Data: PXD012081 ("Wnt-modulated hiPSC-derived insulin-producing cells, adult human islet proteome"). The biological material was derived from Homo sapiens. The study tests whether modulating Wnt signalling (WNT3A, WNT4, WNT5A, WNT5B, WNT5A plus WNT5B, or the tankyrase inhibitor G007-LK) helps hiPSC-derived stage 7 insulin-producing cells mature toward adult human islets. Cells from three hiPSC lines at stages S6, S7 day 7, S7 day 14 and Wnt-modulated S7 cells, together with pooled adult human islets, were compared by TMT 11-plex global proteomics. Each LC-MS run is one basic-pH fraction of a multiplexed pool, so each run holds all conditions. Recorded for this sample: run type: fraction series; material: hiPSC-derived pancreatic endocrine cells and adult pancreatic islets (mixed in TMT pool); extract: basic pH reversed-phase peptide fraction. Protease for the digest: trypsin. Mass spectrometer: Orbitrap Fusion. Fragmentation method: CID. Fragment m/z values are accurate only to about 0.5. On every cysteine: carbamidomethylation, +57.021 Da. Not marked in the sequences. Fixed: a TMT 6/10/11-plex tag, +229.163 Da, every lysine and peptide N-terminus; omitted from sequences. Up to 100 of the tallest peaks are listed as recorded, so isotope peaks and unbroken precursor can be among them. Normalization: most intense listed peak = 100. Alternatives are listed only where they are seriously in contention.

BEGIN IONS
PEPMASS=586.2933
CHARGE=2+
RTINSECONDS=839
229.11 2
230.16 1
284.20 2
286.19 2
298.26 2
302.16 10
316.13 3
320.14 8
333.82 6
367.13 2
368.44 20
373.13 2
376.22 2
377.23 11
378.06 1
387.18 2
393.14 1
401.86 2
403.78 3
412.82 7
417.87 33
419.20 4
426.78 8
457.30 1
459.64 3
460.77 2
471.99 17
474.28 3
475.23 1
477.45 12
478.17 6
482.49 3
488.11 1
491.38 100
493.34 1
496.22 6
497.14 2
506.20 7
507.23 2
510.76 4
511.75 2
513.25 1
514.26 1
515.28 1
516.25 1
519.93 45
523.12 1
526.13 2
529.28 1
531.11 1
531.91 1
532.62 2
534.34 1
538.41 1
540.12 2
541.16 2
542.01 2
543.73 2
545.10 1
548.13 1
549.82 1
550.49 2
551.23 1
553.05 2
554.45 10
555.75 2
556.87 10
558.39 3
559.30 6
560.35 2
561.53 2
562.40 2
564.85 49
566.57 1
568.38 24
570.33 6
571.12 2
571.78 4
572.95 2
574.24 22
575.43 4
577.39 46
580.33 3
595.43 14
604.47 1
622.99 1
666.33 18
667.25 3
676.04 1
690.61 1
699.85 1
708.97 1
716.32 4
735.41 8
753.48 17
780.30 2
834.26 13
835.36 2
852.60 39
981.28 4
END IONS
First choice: HEVASVEGD
Est. probability: 0.99
Chemical formula: C46[13C]4H79N12[15N]O19; Precursor mass error: +0.1 ppm; Backbone bonds with an ion: 7 of 8; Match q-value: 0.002; Protein match: Nondiscriminating glutamyl-tRNA synthetase EARS2, mitochondrial (EARS2, Q5JPH6); Neutral mass: 1170.572 Da; Peptide ends: one end was not made by the enzyme; Residues the ladder does not order: H1-E2
Assignments:
y3-H2O	302.16
y3	320.14
b5 2+	377.23
y4	419.20
b6 2+	426.78
b7 2+	491.38
b2	496.22
b2 iso1	497.14
y5	506.20
y5 iso1	507.23
b8 2+	519.93
y6-H2O	559.30
y6-H2O iso1	560.35
b3	595.43
b4	666.33
b4 iso1	667.25
b5-H2O	735.41
b5	753.48
b6	852.60